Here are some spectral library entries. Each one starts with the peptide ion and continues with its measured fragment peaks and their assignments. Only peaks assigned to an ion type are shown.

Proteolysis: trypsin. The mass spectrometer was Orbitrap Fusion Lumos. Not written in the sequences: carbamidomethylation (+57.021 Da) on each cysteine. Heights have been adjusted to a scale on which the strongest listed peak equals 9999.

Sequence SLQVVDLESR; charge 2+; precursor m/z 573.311
101.071	2939 = imm(Q),
173.128	7480 = a2,
175.119	793 = y1,
183.112	1011 = b2-H2O,
200.139	1736 = internal QV-CO,
201.123	2456 = b2,
215.102	336 = internal VD,
228.134	799 = internal QV,
242.149	450 = internal LQ,
245.125	295 = y2-NH3,
262.150	2225 = y2,
311.171	197 = b3-H2O,
312.151	394 = b3-NH3,
314.170	316 = internal VVD,
329.181	3308 = b3,
359.689	195 = y6 2+,
374.168	177 = y3-NH3,
391.193	1018 = y3,
400.255	193 = a4,
411.224	180 = b4-NH3,
428.249	801 = b4,
457.227	161 = internal VDLE,
504.277	4213 = y4,
602.277	197 = y5-NH3,
619.303	5663 = y5,
718.372	9999 = y6,
799.431	257 = y7-H2O,
817.440	9555 = y7,
927.488	4204 = y8-H2O,
928.472	2566 = y8-NH3,
945.497	4577 = y8
ID confidence: very strong